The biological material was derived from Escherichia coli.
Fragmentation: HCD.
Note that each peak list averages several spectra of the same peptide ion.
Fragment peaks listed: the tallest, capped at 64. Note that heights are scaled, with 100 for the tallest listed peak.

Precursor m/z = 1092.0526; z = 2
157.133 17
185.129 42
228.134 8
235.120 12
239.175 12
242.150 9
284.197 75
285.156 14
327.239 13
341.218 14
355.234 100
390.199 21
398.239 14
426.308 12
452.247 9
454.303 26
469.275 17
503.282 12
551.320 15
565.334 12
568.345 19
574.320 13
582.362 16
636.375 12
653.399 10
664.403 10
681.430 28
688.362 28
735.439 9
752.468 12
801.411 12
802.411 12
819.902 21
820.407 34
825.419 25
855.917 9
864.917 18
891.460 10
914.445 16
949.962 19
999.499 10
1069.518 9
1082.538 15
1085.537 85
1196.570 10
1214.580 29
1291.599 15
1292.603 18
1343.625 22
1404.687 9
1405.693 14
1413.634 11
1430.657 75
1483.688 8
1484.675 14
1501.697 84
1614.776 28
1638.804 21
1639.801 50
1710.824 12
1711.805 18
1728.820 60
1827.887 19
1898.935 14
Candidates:
* ALVAVN(deam)LASEEPYHNALNEK (prob. 99%)
Chemical formula: C96H151N25O33; Calculated mass: 2182.0906 Da; Protein match: Universal stress protein E (uspE, P0AAC0); Location: 156-175
Assigned peaks: 390.199 y3 +NEK | 503.282 y4 +L | 574.320 y5 +A | 688.362 y6 +N | 825.419 y7 +H | 1085.537 y9 +PY | 1214.580 y10 +E | 1343.625 y11 +E | 1430.657 y12 +S | 1501.697 y13 +A | 1614.776 y14 +L | 185.129 b2 +AL | 284.197 b3 +V | 355.234 b4 +A | 454.303 b5 +V | 1196.570 y10-H2O | 1413.634 y12-NH3 | 1483.688 y13-H2O | 1484.675 y13-NH3 | 1711.805 y15-H2O | 551.320 b6-H2O | 664.403 b7-H2O | 735.439 b8-H2O | 157.133 a2 | 327.239 a4 | 426.308 a5 | 228.134 int(LN)